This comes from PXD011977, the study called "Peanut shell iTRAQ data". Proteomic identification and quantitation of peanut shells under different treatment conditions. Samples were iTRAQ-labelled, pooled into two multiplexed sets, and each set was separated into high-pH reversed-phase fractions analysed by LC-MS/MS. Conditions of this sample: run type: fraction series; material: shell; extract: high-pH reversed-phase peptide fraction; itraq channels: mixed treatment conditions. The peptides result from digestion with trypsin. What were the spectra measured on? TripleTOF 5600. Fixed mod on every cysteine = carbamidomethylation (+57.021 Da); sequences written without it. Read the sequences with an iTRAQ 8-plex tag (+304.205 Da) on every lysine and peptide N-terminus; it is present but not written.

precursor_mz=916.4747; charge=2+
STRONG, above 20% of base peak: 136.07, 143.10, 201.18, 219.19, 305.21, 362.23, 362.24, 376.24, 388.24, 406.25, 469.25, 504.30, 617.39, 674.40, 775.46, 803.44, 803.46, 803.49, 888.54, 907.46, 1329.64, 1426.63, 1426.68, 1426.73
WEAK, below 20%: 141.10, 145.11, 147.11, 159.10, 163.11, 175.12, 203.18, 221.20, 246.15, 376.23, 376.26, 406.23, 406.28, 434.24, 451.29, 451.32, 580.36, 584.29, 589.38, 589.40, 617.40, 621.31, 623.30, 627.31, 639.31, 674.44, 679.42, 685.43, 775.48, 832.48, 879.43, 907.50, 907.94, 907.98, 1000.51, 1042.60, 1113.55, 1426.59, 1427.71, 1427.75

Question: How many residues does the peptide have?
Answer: A total of 13 residues.

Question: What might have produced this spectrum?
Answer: TPSELTESVDFFR [99%]

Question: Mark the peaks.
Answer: y1+ 175.12 | y3+ 469.25 | y9+ 1113.55 | y11+ 1329.64 | y12+ 1426.68 | b5+ 832.48 | parent-H2O++ 907.46

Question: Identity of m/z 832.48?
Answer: m/z: 832.48 | Ion: b5+ | Description: the first 5 residues (TPSEL), charge 1+

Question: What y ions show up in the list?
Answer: y1, y3, y9, y11 and y12.